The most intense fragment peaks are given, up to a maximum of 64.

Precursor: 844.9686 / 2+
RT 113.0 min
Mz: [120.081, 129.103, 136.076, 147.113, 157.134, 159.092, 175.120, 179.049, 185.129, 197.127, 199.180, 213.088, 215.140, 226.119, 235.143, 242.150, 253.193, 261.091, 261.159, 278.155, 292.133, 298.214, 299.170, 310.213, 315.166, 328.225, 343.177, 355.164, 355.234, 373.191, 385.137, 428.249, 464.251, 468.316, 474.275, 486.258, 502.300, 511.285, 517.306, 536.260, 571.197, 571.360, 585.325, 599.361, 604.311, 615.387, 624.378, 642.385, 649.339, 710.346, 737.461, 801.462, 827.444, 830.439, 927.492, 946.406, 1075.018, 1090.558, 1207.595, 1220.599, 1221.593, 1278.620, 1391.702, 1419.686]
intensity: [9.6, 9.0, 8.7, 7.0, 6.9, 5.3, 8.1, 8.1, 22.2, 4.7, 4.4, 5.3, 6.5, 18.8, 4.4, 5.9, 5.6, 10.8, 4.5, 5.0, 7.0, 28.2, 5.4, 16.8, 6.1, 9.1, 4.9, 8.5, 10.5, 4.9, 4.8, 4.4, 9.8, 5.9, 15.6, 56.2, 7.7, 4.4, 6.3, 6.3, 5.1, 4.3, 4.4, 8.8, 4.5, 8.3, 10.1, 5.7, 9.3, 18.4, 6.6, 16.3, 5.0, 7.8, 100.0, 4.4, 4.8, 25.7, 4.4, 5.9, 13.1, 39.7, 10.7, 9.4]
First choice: ALILGMYPPATIASDR [90%]
Calculated mass: 1687.8967 Da
Share of listed intensity explained: 43%
Bonds covered: 8 of 15
Protein match: Acid phosphatase (NEMVEDRAFT_v1g239170, A7RLP2)
Position in protein: 168-183
Identified fragments:
  927.49 y9
  1278.62 y12
  298.21 b3
  1090.56 y10
  185.13 b2
  1221.59 y11
  1391.70 y13
  464.25 y9^2
  599.36 b6
  136.08 Imm-Y
  175.12 y1
  830.44 y8
  157.13 a2
  215.14 internal-TI
  468.32 b5
  197.13 internal-TI-18

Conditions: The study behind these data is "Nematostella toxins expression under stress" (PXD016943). Species sampled: Nematostella vectensis. The sample: material: whole polyps (3 females pooled); strain: North Carolina population; treatment: control (20 °C, normal conditions). Enzyme: trypsin. Acquisition: HCD on Q Exactive.